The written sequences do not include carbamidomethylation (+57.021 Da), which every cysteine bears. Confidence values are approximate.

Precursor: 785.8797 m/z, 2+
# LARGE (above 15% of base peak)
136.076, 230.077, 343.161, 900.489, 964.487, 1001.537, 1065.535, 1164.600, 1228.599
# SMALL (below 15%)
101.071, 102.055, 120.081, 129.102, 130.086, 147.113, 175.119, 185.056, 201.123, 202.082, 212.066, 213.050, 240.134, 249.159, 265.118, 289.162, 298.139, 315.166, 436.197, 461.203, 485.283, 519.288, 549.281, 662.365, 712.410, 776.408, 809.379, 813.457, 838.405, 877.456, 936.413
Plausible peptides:
#1 DNLYTSTNLLM(ox)NR, probability 0.99
Modifications: oxidation on M11 | Chemical formula: C65H107N19O24S | Precursor error: -0.5 ppm | Explained intensity: 83% | Backbone bonds with an ion: 11 of 12 | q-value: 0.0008 | Precursor neutral mass: 1569.745 Da
Fragment assignments: 136.076 -> Imm-Y | 175.119 -> y1 | 202.082 -> a2 | 212.066 -> b2-H2O | 213.050 -> b2-NH3 | 230.077 -> b2 | 265.118 -> int(YT) | 289.162 -> y2 | 315.166 -> a3 | 343.161 -> b3 | 436.197 -> y3 | 485.283 -> y4-CH4SO | 549.281 -> y4 | 662.365 -> y5 | 712.410 -> y6-CH4SO | 776.408 -> y6 | 813.457 -> y7-CH4SO | 877.456 -> y7 | 900.489 -> y8-CH4SO | 964.487 -> y8 | 1001.537 -> y9-CH4SO | 1065.535 -> y9 | 1164.600 -> y10-CH4SO | 1228.599 -> y10

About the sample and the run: The origin of the sample is Nicotiana benthamiana. Sample conditions: material: leaf; extract: streptavidin-enriched biotinylated proteins; treatment: biotin labelling; method: Q Exactive HF, top7; pooled peak list. Proteolysis was carried out with trypsin. Charge deconvolution was applied to those fragments whose charge was readable.